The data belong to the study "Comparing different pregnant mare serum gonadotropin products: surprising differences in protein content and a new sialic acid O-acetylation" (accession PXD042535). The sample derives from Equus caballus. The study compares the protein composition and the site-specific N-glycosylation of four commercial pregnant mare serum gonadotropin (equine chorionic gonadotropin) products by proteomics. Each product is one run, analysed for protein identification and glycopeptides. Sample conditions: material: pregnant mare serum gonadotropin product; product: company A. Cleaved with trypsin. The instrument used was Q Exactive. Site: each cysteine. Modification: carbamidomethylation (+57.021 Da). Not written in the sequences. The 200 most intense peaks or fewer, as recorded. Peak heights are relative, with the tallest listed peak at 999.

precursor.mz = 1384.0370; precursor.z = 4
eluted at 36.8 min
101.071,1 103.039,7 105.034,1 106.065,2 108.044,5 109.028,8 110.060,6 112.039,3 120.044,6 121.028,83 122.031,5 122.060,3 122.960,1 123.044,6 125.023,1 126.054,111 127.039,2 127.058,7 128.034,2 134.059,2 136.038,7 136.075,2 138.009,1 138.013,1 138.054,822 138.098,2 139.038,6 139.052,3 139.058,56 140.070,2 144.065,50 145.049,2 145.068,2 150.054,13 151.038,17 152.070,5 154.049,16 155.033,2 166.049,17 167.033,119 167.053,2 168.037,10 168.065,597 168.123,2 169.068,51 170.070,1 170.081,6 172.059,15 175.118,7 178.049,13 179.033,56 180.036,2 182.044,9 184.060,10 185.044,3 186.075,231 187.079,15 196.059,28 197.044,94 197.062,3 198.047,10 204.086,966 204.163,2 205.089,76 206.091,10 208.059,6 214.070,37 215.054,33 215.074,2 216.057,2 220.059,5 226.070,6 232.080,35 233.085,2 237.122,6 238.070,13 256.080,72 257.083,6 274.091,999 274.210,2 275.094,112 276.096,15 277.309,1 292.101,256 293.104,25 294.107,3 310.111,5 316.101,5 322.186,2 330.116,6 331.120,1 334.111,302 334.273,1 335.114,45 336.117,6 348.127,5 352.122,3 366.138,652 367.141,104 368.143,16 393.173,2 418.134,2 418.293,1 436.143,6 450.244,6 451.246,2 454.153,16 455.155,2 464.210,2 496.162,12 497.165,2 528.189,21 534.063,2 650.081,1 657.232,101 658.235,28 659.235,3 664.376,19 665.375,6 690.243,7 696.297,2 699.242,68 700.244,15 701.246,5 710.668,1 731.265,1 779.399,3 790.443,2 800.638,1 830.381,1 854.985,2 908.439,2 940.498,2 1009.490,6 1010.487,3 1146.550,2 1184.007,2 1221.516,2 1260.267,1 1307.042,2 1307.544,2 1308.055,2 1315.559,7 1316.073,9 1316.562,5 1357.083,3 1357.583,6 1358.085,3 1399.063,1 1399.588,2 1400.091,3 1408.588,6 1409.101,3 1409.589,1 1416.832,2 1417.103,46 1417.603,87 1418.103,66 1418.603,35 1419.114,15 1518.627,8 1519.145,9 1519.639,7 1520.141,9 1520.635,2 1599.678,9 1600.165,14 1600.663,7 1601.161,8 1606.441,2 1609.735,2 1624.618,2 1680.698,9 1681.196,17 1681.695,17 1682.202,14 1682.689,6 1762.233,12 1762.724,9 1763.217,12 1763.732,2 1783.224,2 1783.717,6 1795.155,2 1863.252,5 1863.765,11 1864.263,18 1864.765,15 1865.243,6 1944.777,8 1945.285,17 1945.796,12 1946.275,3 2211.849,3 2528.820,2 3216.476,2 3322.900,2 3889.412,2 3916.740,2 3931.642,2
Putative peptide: unknown